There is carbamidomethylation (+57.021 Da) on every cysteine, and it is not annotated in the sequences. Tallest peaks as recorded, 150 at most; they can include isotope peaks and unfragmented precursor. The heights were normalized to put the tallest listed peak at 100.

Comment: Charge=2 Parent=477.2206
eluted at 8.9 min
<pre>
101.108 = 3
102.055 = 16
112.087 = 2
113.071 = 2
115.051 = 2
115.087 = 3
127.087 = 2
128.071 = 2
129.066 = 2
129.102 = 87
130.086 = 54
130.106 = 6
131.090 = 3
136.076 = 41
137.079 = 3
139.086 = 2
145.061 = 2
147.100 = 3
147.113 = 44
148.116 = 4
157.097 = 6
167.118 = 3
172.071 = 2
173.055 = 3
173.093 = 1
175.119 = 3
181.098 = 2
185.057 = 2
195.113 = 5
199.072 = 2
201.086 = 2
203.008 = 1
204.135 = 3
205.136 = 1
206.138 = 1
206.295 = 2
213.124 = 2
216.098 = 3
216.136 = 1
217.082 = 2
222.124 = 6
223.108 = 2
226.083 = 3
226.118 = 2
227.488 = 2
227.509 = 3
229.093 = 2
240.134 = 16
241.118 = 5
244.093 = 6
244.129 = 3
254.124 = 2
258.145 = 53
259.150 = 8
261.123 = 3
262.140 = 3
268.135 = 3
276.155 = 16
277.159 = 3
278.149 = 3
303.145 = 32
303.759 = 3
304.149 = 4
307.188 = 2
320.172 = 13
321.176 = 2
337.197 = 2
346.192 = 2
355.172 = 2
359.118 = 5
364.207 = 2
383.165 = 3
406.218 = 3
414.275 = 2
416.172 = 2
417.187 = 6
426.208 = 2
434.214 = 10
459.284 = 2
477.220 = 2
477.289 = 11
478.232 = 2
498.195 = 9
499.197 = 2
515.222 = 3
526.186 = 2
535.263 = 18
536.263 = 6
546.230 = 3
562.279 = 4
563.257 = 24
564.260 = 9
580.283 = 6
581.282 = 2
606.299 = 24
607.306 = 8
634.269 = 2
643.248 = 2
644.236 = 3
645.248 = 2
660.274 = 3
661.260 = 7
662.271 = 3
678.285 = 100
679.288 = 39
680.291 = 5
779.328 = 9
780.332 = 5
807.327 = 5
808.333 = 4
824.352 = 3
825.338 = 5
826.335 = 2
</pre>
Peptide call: YRNEDEK - near certain
Mods: none | Matched intensity: 74% | Bond coverage: 5 of 6 | Protein: Heat shock 70 kDa protein cognate 4 (Hsc70-4, P11147) | Position in protein: 525-531
Peak assignments: 678.285 b(5), 129.102 y(1)-H2O, 130.086 y(1)-NH3, 258.145 y(2)-H2O, 147.113 y(1), 136.076 imm Y, 679.288 b(5) M+1, 303.145 b(2)-NH3, 563.257 b(4), 535.263 a(4), 276.155 y(2), 102.055 imm E, 320.172 b(2), 434.214 b(3), 564.260 b(4) M+1, 779.328 a(6), 259.150 y(2)-H2O M+1, 661.260 b(5)-NH3, 536.263 a(4) M+1, 244.093 NE internal, 130.106 y(1)-H2O M+1, 417.187 b(3)-NH3, 807.327 b(6), 680.291 b(5) M+2, 359.118 NED internal, 780.332 a(6) M+1, 148.116 y(1) M+1, 304.149 b(2)-NH3 M+1, 808.333 b(6) M+1, 216.098 NE-CO internal, 660.274 b(5)-H2O, 406.218 a(3), 131.090 y(1)-NH3 M+1, 101.108 imm K, 546.230 b(4)-NH3, 277.159 y(2) M+1, 137.079 imm Y M+1, 226.083 NE-H2O internal, 515.222 RNED internal, 321.176 b(2) M+1, 477.220 precursor++, 112.087 imm R-NH3, 634.269 y(5)

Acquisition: The sample is from Drosophila melanogaster. Experimental condition: extract: affinity pull-down. The sample was digested using trypsin. Fragmentation was carried out by HCD, with Q Exactive as the instrument.